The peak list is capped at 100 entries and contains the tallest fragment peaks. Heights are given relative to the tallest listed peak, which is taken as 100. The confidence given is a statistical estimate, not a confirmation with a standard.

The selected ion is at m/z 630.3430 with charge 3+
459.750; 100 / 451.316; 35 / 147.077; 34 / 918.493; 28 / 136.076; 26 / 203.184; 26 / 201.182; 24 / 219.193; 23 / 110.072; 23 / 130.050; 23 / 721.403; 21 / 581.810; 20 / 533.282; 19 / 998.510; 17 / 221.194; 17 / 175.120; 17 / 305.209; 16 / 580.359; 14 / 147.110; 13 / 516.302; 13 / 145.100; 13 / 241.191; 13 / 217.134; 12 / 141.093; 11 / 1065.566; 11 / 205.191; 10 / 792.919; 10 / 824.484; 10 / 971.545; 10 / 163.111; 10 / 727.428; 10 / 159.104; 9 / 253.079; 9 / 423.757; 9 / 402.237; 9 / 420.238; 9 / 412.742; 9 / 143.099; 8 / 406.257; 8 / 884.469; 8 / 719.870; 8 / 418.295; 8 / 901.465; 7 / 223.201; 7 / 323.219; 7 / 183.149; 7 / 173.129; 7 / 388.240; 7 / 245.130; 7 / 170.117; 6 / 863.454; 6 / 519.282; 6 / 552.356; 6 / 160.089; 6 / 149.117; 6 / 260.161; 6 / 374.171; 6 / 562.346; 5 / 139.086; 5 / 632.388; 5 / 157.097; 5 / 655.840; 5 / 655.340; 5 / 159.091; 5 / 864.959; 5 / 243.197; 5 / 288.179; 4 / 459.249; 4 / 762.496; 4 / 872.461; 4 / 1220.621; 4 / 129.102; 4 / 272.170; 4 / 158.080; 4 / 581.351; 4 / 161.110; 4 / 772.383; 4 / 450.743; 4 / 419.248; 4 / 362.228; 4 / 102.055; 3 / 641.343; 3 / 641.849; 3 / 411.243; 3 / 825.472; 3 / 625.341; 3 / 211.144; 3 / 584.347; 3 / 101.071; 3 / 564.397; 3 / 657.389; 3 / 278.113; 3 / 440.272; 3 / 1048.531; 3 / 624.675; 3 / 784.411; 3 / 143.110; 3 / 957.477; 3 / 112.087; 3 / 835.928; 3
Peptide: [iTRAQ8plex]-NRVEDFPFEK[iTRAQ8plex]
Confidence in the match: 0.90
Modifications: an iTRAQ 8-plex tag on the N-terminus and an iTRAQ 8-plex tag on K10
Elemental formula: C72[13C]14H133N21[15N]2O24
Calculated monoisotopic mass: 1888.0304 Da
Precursor mass error: -12.3 ppm
Intensity explained: 36%
Bond coverage: 8 of 9
Ions assigned: immonium E at 102.055, immonium R-NH3 at 112.087, b2++ at 288.179, whole tag at 305.209, PFE internal at 374.171, b4++ at 402.237, y4++ at 412.742, b1 at 419.248, b5-H2O++ at 450.743, y1 at 451.316, b5++ at 459.750, b6++ at 533.282, y2-H2O at 562.346, y2 at 580.359, b7++ at 581.810, prec-NH3+++ at 624.675, b8++ at 655.340, b8++ 13C at 655.840, b3-NH3 at 657.389, b9++ at 719.870, y3 at 727.428, y4 at 824.484, b5-NH3 at 901.465, b5 at 918.493, y5 at 971.545, b6-NH3 at 1048.531, b6 at 1065.566

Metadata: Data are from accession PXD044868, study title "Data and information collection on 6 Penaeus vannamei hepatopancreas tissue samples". The specimen is from Penaeus vannamei. Sample conditions: material: hepatopancreas; treatment: white spot syndrome virus infection; time: 12 h post infection. The digesting enzyme was trypsin. Analysis was carried out on Q Exactive HF.